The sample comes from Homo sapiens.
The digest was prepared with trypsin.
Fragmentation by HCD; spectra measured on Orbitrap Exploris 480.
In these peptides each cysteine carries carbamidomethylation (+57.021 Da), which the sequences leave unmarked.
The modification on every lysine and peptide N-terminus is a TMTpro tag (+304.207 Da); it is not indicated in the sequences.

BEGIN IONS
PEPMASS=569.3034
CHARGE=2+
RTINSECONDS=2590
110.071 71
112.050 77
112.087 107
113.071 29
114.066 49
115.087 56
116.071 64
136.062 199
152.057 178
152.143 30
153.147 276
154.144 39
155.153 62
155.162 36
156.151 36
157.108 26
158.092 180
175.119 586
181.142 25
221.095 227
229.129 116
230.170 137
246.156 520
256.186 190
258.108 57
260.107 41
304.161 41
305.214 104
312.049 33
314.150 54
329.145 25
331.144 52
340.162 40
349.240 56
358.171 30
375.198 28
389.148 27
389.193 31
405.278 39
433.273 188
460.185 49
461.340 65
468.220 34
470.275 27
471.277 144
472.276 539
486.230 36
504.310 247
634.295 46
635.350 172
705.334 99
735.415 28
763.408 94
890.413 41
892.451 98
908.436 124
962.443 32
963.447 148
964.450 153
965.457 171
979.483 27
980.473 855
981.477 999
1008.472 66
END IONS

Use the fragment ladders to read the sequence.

The neutral mass calculated from the precursor m/z 569.3034 and charge 2+ is 1136.592 Da.

y fragments, read from the C-terminus, starting with one water and one proton (19.018):
y1 175.119: +156.101 = R
y2 246.156: +71.037 = A
y3 375.198: +129.042 = E
y5 634.295: +259.097 = a gap (could be C(+57.02) + V, or M + Q, in either order)
y6 705.334: +71.039 = A
The last y ion falls 432.27 short of MH+, which corresponds to Q with the terminal +304.21

b series (read from the N-terminus; start 1.007, a proton):
b1 433.273: +432.266 = Q with the terminal +304.21
b2 504.310: +71.037 = A
b3 635.350: +131.040 = M
b4 763.408: +128.058 = Q
b5 892.451: +129.043 = E
Last b -> MH+ - H2O (whole peptide): 227.14 = a gap (could be A + R, or L/I + N, or Q + V, in either order)

We match the spectrum to QAMQEAR, calculated mass 1136.593 Da.

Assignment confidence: confident
Peak identities:
m/z 175.119: y1
m/z 246.156: y2
m/z 375.198: y3
m/z 634.295: y5
m/z 705.334: y6
m/z 433.273: b1
m/z 504.310: b2
m/z 635.350: b3
m/z 763.408: b4
m/z 892.451: b5
m/z 157.108: y1-H2O
m/z 158.092: y1-NH3
m/z 229.129: y2-NH3
m/z 358.171: y3-NH3
m/z 486.230: y4-NH3
m/z 405.278: a1
m/z 735.415: a4
m/z 329.145: internal-QEA
m/z 331.144: internal-AMQ
m/z 389.148: internal-MQE
m/z 460.185: internal-AMQE
m/z 112.087: R-NH3 immonium
m/z 305.214: intact tag